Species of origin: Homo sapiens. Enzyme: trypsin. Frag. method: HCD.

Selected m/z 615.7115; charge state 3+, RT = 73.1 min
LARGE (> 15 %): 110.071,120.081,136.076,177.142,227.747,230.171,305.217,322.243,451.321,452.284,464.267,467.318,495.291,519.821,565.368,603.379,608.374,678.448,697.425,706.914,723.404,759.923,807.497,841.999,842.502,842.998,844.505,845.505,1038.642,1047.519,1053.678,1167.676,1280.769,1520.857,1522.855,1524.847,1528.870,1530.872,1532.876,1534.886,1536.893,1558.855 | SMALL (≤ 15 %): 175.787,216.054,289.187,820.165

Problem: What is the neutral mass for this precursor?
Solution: Neutral mass = 3 × (m/z − 1.00728) = 1844.113 Da.

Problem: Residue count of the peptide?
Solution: Number of residues: 10.

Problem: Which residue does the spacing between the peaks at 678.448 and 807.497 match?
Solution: gap=129.049; residue=glutamate (E); residue mass=129.043

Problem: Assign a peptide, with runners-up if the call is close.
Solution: (+304.21)-FLLEGQVFRK(+304.21)
How sure: 98%

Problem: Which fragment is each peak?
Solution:
mz,ion
120.08,immonium F
452.28,b1
565.37,b2
451.32,y1
519.82,y6 2+
305.22,whole tag
1038.64,y6
697.43,y9 2+
1280.77,y8
1167.68,y7
678.45,b3
807.50,b4

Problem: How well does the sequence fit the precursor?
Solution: The calculated value is m/z 615.7129, and the resulting error is -2.3 ppm.

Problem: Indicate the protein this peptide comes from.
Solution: Probable ATP-dependent RNA helicase DHX37 (DHX37, Q8IY37), residues 1067 to 1076.

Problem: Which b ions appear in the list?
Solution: b1, b2, b3 and b4.

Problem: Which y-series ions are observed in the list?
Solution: y1, y6, y7, y8 and y9.